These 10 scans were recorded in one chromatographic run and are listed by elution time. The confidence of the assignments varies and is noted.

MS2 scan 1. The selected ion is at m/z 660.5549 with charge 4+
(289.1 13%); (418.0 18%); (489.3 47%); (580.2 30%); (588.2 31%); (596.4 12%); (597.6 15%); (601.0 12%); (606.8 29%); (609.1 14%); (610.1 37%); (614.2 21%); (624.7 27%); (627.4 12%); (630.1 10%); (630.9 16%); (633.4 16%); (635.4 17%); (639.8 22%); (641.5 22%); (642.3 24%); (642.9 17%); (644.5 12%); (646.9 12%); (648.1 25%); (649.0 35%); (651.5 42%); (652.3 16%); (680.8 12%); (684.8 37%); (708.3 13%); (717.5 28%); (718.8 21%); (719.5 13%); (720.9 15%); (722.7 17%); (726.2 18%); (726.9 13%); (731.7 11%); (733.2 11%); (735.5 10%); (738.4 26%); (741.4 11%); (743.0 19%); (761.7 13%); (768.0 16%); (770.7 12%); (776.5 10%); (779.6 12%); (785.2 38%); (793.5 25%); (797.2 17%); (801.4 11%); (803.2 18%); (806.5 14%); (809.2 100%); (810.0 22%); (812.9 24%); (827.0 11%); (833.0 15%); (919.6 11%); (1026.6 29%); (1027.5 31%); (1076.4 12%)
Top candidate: no reliable match

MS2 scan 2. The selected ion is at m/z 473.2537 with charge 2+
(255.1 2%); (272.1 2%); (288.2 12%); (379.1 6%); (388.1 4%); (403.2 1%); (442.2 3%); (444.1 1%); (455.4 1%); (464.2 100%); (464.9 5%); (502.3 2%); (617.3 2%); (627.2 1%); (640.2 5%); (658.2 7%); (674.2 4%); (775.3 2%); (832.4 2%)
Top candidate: LGTGDVDLR
Certainty: high
Next best: nothing close
Modified residues: none | Mass error: +0.1 ppm | Share of listed intensity explained: 90%
Matched peaks:
(255.1 2%) <b3-17>; (272.1 2%) <b3>; (288.2 12%) <y2>; (379.1 6%) <y7-18^2>; (388.1 4%) <y7^2>; (403.2 1%) <y3>; (442.2 3%) <none>; (444.1 1%) <b5>; (455.4 1%) <none>; (464.2 100%) <p-18^2>; (464.9 5%) <none>; (502.3 2%) <none>; (617.3 2%) <none>; (627.2 1%) <none>; (640.2 5%) <b7-18>; (658.2 7%) <b7>; (674.2 4%) <y6>; (775.3 2%) <y7>; (832.4 2%) <none>

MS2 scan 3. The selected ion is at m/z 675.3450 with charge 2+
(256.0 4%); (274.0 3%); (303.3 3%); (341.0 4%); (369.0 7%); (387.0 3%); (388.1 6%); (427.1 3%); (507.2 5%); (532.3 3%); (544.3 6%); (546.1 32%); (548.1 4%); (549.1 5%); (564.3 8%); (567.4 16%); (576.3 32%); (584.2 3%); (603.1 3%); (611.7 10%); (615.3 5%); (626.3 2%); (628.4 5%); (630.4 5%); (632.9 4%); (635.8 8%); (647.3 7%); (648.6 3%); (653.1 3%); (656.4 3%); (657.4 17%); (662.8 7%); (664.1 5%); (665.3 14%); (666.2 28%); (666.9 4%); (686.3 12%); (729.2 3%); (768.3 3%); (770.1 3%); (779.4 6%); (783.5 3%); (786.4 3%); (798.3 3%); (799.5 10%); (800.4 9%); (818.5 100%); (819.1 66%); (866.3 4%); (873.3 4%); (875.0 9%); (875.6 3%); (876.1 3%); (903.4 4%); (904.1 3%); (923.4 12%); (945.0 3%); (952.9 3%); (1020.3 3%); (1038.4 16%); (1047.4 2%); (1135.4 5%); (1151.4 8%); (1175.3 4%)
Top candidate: VVIDGSNTGGFQR
Certainty: high
Next best: nothing close
Modified residues: none | Mass error: +1.4 ppm | Share of listed intensity explained: 37%
Matched peaks:
(256.0 4%) <none>; (274.0 3%) <none>; (303.3 3%) <y2>; (341.0 4%) <none>; (369.0 7%) <none>; (387.0 3%) <none>; (388.1 6%) <none>; (427.1 3%) <none>; (507.2 5%) <y4>; (532.3 3%) <none>; (544.3 6%) <none>; (546.1 32%) <y5-18>; (548.1 4%) <none>; (549.1 5%) <none>; (564.3 8%) <y5>; (567.4 16%) <y11-18^2>; (576.3 32%) <y11^2>; (584.2 3%) <none>; (603.1 3%) <none>; (611.7 10%) <none>; (615.3 5%) <none>; (626.3 2%) <none>; (628.4 5%) <none>; (630.4 5%) <none>; (632.9 4%) <none>; (635.8 8%) <none>; (647.3 7%) <y6-18>; (648.6 3%) <none>; (653.1 3%) <none>; (656.4 3%) <none>; (657.4 17%) <a7>; (662.8 7%) <none>; (664.1 5%) <none>; (665.3 14%) <y6>; (666.2 28%) <p-18^2>; (666.9 4%) <none>; (686.3 12%) <none>; (729.2 3%) <none>; (768.3 3%) <b8-18>; (770.1 3%) <none>; (779.4 6%) <y7>; (783.5 3%) <none>; (786.4 3%) <b8>; (798.3 3%) <none>; (799.5 10%) <none>; (800.4 9%) <none>; (818.5 100%) <none>; (819.1 66%) <none>; (866.3 4%) <y8>; (873.3 4%) <none>; (875.0 9%) <none>; (875.6 3%) <none>; (876.1 3%) <none>; (903.4 4%) <none>; (904.1 3%) <none>; (923.4 12%) <y9>; (945.0 3%) <none>; (952.9 3%) <none>; (1020.3 3%) <y10-18>; (1038.4 16%) <y10>; (1047.4 2%) <none>; (1135.4 5%) <none>; (1151.4 8%) <y11>; (1175.3 4%) <none>

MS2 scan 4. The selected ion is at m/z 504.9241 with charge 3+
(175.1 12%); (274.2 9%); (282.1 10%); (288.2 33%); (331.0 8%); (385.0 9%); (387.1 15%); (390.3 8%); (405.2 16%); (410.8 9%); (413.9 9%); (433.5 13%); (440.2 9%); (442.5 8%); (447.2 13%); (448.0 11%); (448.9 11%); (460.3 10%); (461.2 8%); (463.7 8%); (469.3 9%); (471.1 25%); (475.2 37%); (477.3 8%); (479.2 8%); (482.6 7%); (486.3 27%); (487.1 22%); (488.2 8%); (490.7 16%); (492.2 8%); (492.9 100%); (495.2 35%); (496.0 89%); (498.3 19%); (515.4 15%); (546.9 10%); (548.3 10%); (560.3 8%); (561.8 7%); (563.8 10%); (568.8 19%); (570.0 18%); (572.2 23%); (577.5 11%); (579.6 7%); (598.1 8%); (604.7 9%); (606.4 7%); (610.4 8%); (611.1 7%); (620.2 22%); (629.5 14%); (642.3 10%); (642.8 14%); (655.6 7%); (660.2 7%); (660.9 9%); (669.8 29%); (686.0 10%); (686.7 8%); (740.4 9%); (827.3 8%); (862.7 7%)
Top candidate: MHVLDGSSGGGQLVR
Certainty: fairly high
Next best: nothing close
Modified residues: none | Mass error: -0.7 ppm | Share of listed intensity explained: 21%
Matched peaks:
(175.1 12%) <y1>; (274.2 9%) <y2>; (282.1 10%) <none>; (288.2 33%) <none>; (331.0 8%) <none>; (385.0 9%) <none>; (387.1 15%) <y3 or y8^2>; (390.3 8%) <none>; (405.2 16%) <none>; (410.8 9%) <none>; (413.9 9%) <none>; (433.5 13%) <none>; (440.2 9%) <none>; (442.5 8%) <none>; (447.2 13%) <none>; (448.0 11%) <none>; (448.9 11%) <none>; (460.3 10%) <none>; (461.2 8%) <none>; (463.7 8%) <none>; (469.3 9%) <none>; (471.1 25%) <b10^2>; (475.2 37%) <none>; (477.3 8%) <none>; (479.2 8%) <none>; (482.6 7%) <none>; (486.3 27%) <none>; (487.1 22%) <none>; (488.2 8%) <none>; (490.7 16%) <none>; (492.2 8%) <none>; (492.9 100%) <none>; (495.2 35%) <none>; (496.0 89%) <none>; (498.3 19%) <y4-17>; (515.4 15%) <y4>; (546.9 10%) <none>; (548.3 10%) <none>; (560.3 8%) <none>; (561.8 7%) <none>; (563.8 10%) <b12^2>; (568.8 19%) <none>; (570.0 18%) <none>; (572.2 23%) <y5>; (577.5 11%) <none>; (579.6 7%) <none>; (598.1 8%) <none>; (604.7 9%) <none>; (606.4 7%) <none>; (610.4 8%) <none>; (611.1 7%) <none>; (620.2 22%) <b13^2>; (629.5 14%) <y6>; (642.3 10%) <none>; (642.8 14%) <none>; (655.6 7%) <none>; (660.2 7%) <none>; (660.9 9%) <none>; (669.8 29%) <b14^2>; (686.0 10%) <none>; (686.7 8%) <none>; (740.4 9%) <b7>; (827.3 8%) <b8>; (862.7 7%) <none>

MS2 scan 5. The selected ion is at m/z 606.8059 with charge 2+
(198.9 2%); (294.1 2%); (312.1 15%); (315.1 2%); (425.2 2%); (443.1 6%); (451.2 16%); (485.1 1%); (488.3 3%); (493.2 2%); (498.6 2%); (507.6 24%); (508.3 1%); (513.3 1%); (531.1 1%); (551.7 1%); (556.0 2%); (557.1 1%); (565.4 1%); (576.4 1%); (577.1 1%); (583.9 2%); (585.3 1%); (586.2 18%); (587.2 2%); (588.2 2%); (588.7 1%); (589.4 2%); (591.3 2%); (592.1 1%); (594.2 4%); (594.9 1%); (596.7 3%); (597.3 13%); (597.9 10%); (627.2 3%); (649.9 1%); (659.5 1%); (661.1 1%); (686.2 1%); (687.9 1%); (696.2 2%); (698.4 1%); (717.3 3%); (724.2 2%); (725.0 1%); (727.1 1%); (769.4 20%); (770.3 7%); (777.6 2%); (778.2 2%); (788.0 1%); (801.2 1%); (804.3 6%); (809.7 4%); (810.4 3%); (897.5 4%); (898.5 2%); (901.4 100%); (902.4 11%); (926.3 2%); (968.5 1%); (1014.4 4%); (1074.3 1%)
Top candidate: TPIPSMPGQER
Certainty: fairly high
Next best: nothing close
Modified residues: none | Mass error: +0.3 ppm | Share of listed intensity explained: 62%
Matched peaks:
(198.9 2%) <none>; (294.1 2%) <none>; (312.1 15%) <b3>; (315.1 2%) <none>; (425.2 2%) <none>; (443.1 6%) <none>; (451.2 16%) <y8^2>; (485.1 1%) <none>; (488.3 3%) <none>; (493.2 2%) <none>; (498.6 2%) <none>; (507.6 24%) <y9^2>; (508.3 1%) <none>; (513.3 1%) <none>; (531.1 1%) <none>; (551.7 1%) <none>; (556.0 2%) <none>; (557.1 1%) <none>; (565.4 1%) <none>; (576.4 1%) <none>; (577.1 1%) <none>; (583.9 2%) <none>; (585.3 1%) <none>; (586.2 18%) <y5>; (587.2 2%) <y5 isotope>; (588.2 2%) <none>; (588.7 1%) <none>; (589.4 2%) <none>; (591.3 2%) <none>; (592.1 1%) <none>; (594.2 4%) <none>; (594.9 1%) <none>; (596.7 3%) <none>; (597.3 13%) <none>; (597.9 10%) <p-18^2>; (627.2 3%) <b6>; (649.9 1%) <none>; (659.5 1%) <none>; (661.1 1%) <none>; (686.2 1%) <none>; (687.9 1%) <none>; (696.2 2%) <none>; (698.4 1%) <none>; (717.3 3%) <y6>; (724.2 2%) <b7>; (725.0 1%) <none>; (727.1 1%) <none>; (769.4 20%) <none>; (770.3 7%) <none>; (777.6 2%) <none>; (778.2 2%) <none>; (788.0 1%) <none>; (801.2 1%) <none>; (804.3 6%) <y7>; (809.7 4%) <none>; (810.4 3%) <none>; (897.5 4%) <none>; (898.5 2%) <none>; (901.4 100%) <y8>; (902.4 11%) <y8 isotope>; (926.3 2%) <none>; (968.5 1%) <none>; (1014.4 4%) <y9>; (1074.3 1%) <none>

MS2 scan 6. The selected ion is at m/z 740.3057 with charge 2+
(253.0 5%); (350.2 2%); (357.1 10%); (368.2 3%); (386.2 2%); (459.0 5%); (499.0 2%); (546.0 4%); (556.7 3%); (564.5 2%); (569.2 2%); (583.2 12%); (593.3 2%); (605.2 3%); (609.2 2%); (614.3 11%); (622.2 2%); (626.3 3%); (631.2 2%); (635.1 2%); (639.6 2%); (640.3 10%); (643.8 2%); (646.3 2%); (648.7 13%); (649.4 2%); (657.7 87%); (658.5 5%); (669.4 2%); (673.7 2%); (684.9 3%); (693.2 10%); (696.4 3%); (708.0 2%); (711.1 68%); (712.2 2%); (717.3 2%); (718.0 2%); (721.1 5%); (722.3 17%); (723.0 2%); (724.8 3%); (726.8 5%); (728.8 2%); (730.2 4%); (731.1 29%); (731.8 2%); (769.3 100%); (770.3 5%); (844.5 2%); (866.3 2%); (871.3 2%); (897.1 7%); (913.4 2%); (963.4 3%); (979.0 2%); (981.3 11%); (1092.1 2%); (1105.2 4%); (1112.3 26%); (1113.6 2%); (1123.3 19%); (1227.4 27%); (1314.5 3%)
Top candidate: no peptide assigned

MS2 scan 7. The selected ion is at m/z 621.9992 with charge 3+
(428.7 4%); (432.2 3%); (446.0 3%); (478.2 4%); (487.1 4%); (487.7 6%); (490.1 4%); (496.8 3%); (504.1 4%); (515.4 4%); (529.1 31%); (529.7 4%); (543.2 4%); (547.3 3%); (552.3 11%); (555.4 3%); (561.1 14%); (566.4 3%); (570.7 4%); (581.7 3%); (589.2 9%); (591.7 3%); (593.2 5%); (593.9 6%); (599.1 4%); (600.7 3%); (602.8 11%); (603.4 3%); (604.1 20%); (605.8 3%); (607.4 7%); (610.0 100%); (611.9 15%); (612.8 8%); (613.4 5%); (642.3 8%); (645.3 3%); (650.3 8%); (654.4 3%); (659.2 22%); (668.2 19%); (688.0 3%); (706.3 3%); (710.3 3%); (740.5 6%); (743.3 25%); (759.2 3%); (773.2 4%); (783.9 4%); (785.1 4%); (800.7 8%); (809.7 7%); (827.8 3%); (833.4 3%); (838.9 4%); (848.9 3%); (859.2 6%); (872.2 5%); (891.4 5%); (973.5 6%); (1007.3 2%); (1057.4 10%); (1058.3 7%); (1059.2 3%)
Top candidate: EGGHLVLGQTETLPGEVK
Certainty: high
Next best: nothing close
Modified residues: none | Mass error: +1.1 ppm | Share of listed intensity explained: 35%
Matched peaks:
(428.7 4%) <none>; (432.2 3%) <y4>; (446.0 3%) <none>; (478.2 4%) <none>; (487.1 4%) <none>; (487.7 6%) <none>; (490.1 4%) <none>; (496.8 3%) <none>; (504.1 4%) <none>; (515.4 4%) <none>; (529.1 31%) <y5>; (529.7 4%) <none>; (543.2 4%) <none>; (547.3 3%) <none>; (552.3 11%) <b11-18^2>; (555.4 3%) <none>; (561.1 14%) <b11^2>; (566.4 3%) <none>; (570.7 4%) <none>; (581.7 3%) <none>; (589.2 9%) <none>; (591.7 3%) <none>; (593.2 5%) <b6>; (593.9 6%) <none>; (599.1 4%) <none>; (600.7 3%) <none>; (602.8 11%) <b12-18^2>; (603.4 3%) <none>; (604.1 20%) <none>; (605.8 3%) <none>; (607.4 7%) <none>; (610.0 100%) <none>; (611.9 15%) <b12^2>; (612.8 8%) <none>; (613.4 5%) <none>; (642.3 8%) <y6>; (645.3 3%) <none>; (650.3 8%) <none>; (654.4 3%) <none>; (659.2 22%) <b13-18^2>; (668.2 19%) <b13^2>; (688.0 3%) <none>; (706.3 3%) <b7>; (710.3 3%) <none>; (740.5 6%) <none>; (743.3 25%) <y7>; (759.2 3%) <none>; (773.2 4%) <none>; (783.9 4%) <none>; (785.1 4%) <none>; (800.7 8%) <none>; (809.7 7%) <none>; (827.8 3%) <none>; (833.4 3%) <none>; (838.9 4%) <none>; (848.9 3%) <none>; (859.2 6%) <none>; (872.2 5%) <none>; (891.4 5%) <b9>; (973.5 6%) <y9>; (1007.3 2%) <none>; (1057.4 10%) <none>; (1058.3 7%) <none>; (1059.2 3%) <none>

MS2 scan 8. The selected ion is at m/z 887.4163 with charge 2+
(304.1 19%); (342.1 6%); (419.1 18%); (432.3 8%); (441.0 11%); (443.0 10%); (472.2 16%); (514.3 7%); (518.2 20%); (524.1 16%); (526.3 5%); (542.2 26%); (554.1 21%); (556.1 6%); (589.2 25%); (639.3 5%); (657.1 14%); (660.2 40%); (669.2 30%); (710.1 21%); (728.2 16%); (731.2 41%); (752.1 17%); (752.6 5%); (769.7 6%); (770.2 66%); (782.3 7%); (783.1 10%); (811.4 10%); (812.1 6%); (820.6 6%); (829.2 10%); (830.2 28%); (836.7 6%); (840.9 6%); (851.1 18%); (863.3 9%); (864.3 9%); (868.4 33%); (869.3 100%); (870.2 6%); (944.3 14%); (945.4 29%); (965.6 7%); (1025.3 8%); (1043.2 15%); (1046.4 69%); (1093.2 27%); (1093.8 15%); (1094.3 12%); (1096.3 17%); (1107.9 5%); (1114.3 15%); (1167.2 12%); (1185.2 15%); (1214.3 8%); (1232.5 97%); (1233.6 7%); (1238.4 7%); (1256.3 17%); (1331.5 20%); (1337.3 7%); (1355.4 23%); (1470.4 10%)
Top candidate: TPDEVWTDVAAAVDER
Certainty: high
Next best: nothing close
Modified residues: none | Mass error: -2.1 ppm | Share of listed intensity explained: 48%
Matched peaks:
(304.1 19%) <y2>; (342.1 6%) <none>; (419.1 18%) <y3>; (432.3 8%) <none>; (441.0 11%) <none>; (443.0 10%) <b4>; (472.2 16%) <none>; (514.3 7%) <a5>; (518.2 20%) <y4>; (524.1 16%) <b5-18>; (526.3 5%) <none>; (542.2 26%) <b5>; (554.1 21%) <none>; (556.1 6%) <none>; (589.2 25%) <y5>; (639.3 5%) <none>; (657.1 14%) <none>; (660.2 40%) <y6>; (669.2 30%) <none>; (710.1 21%) <b6-18>; (728.2 16%) <b6>; (731.2 41%) <y7>; (752.1 17%) <none>; (752.6 5%) <none>; (769.7 6%) <none>; (770.2 66%) <none>; (782.3 7%) <none>; (783.1 10%) <none>; (811.4 10%) <b7-18>; (812.1 6%) <none>; (820.6 6%) <none>; (829.2 10%) <b7>; (830.2 28%) <y8>; (836.7 6%) <y15^2>; (840.9 6%) <none>; (851.1 18%) <none>; (863.3 9%) <none>; (864.3 9%) <none>; (868.4 33%) <none>; (869.3 100%) <none>; (870.2 6%) <none>; (944.3 14%) <b8>; (945.4 29%) <y9>; (965.6 7%) <none>; (1025.3 8%) <b9-18>; (1043.2 15%) <none>; (1046.4 69%) <y10>; (1093.2 27%) <none>; (1093.8 15%) <none>; (1094.3 12%) <none>; (1096.3 17%) <none>; (1107.9 5%) <none>; (1114.3 15%) <b10>; (1167.2 12%) <none>; (1185.2 15%) <none>; (1214.3 8%) <none>; (1232.5 97%) <y11>; (1233.6 7%) <y11 isotope>; (1238.4 7%) <b12-18>; (1256.3 17%) <none>; (1331.5 20%) <y12>; (1337.3 7%) <none>; (1355.4 23%) <none>; (1470.4 10%) <none>

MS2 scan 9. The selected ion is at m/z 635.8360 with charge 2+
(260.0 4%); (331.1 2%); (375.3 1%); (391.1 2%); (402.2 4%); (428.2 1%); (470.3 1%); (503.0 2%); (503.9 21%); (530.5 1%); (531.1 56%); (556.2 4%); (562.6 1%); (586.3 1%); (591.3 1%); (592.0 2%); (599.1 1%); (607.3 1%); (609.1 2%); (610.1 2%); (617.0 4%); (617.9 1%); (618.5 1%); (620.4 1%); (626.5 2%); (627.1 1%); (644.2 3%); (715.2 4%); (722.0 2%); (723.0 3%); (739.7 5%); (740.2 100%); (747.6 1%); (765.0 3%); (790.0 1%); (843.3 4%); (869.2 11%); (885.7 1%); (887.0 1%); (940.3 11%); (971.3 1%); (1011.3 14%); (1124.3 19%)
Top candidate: ADLQQAIEAALQ
Certainty: high
Next best: nothing close
Modified residues: none | Mass error: +0.8 ppm | Share of listed intensity explained: 79%
Matched peaks:
(260.0 4%) <y2>; (331.1 2%) <y3>; (375.3 1%) <none>; (391.1 2%) <none>; (402.2 4%) <y4>; (428.2 1%) <none>; (470.3 1%) <none>; (503.0 2%) <none>; (503.9 21%) <none>; (530.5 1%) <none>; (531.1 56%) <y5>; (556.2 4%) <b5>; (562.6 1%) <none>; (586.3 1%) <none>; (591.3 1%) <none>; (592.0 2%) <none>; (599.1 1%) <none>; (607.3 1%) <none>; (609.1 2%) <none>; (610.1 2%) <none>; (617.0 4%) <none>; (617.9 1%) <none>; (618.5 1%) <none>; (620.4 1%) <none>; (626.5 2%) <none>; (627.1 1%) <none>; (644.2 3%) <y6>; (715.2 4%) <y7>; (722.0 2%) <b7-18>; (723.0 3%) <b7-17>; (739.7 5%) <none>; (740.2 100%) <b7>; (747.6 1%) <none>; (765.0 3%) <none>; (790.0 1%) <none>; (843.3 4%) <y8>; (869.2 11%) <b8>; (885.7 1%) <none>; (887.0 1%) <none>; (940.3 11%) <b9>; (971.3 1%) <none>; (1011.3 14%) <b10>; (1124.3 19%) <b11>

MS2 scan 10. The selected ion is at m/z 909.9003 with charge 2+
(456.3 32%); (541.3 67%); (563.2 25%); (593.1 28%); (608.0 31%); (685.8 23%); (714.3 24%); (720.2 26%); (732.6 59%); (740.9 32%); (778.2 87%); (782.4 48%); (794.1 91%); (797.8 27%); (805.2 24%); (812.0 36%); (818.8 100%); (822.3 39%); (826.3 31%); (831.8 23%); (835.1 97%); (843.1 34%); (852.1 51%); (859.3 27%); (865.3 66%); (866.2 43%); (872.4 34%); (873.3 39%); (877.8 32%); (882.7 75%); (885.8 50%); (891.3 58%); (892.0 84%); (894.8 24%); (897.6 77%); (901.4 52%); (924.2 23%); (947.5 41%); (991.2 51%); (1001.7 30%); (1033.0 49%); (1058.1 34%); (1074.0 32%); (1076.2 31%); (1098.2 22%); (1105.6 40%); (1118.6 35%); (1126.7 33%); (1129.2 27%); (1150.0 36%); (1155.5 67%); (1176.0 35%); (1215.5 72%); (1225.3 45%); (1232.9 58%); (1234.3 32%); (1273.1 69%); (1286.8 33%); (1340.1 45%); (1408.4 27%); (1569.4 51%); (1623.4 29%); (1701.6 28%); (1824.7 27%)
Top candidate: unknown

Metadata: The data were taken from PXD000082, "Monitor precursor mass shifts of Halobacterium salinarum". The study's record names Halobacterium salinarum and Homo sapiens. The study monitors systematic precursor mass shifts in high-resolution LC-MS/MS proteomics data, using tryptic digests of Halobacterium salinarum NRC-1 lysates, including a gas vesicle-depleted lysate, and human lung adenocarcinoma cell line lysates. This run is a gas vesicle-depleted lysate of H. salinarum NRC-1. Experimental condition: strain: NRC-1; material: gas vesicle-depleted cell lysate; medium: complex Halobacterium medium with trace metals (CM+). The peptides result from digestion with trypsin. Instrument = LTQ Orbitrap; fragmentation = CID. Low-resolution MS/MS; allow 0.5 m/z on fragment masses.